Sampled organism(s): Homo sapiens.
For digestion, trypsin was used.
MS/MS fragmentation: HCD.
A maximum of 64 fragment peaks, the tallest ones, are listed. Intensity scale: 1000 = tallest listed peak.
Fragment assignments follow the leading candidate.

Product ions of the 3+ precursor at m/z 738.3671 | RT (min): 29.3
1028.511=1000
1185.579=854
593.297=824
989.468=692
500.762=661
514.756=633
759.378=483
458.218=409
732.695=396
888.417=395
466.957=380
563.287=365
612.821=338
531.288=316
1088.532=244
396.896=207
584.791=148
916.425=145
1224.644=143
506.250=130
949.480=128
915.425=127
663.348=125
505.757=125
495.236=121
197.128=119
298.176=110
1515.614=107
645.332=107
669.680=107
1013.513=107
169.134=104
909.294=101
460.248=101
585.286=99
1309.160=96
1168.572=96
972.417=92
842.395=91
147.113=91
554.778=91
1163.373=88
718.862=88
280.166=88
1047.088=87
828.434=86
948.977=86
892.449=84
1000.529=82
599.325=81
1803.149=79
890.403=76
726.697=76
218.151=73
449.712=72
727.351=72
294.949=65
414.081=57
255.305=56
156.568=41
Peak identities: 147.113 (y1), 169.134 (internal PV-CO), 197.128 (internal PV), 218.151 (y2), 280.166 (internal PVT-H2O), 298.176 (internal PVT), 449.712 (b8-NH3²⁺), 458.218 (b8²⁺), 460.248 (y4), 495.236 (y9²⁺), 505.757 (b9-H2O²⁺), 506.250 (b9-NH3²⁺), 514.756 (b9²⁺), 531.288 (y5), 554.778 (b10-NH3²⁺), 563.287 (b10²⁺), 584.791 (y11-NH3²⁺), 593.297 (y11²⁺), 612.821 (b11²⁺), 645.332 (y6), 663.348 (b12²⁺), 718.862 (b13-H2O²⁺), 732.695 (prec-NH3³⁺), 759.378 (y7), 888.417 (y8), 915.425 (b8), 916.425 (b8+i), 948.977 (y17²⁺), 949.480 (y17²⁺+i), 989.468 (y9), 1028.511 (b9), 1088.532 (y10), 1168.572 (y11-NH3), 1185.579 (y11), 1224.644 (b11)
Proposed sequence: TSQNQARELPVTENNAQNAK
Probability: 99%
Chemical formula: C89H149N31O35
Precursor error: -1.7 ppm
Share of listed intensity explained: 75%
Source protein: Uncharacterized protein C19orf44 (C19orf44, Q9H6X5)
Location: 150-169
Species: Homo sapiens
Order taken from the database: T1-Q3, N4-E8, Q17-N18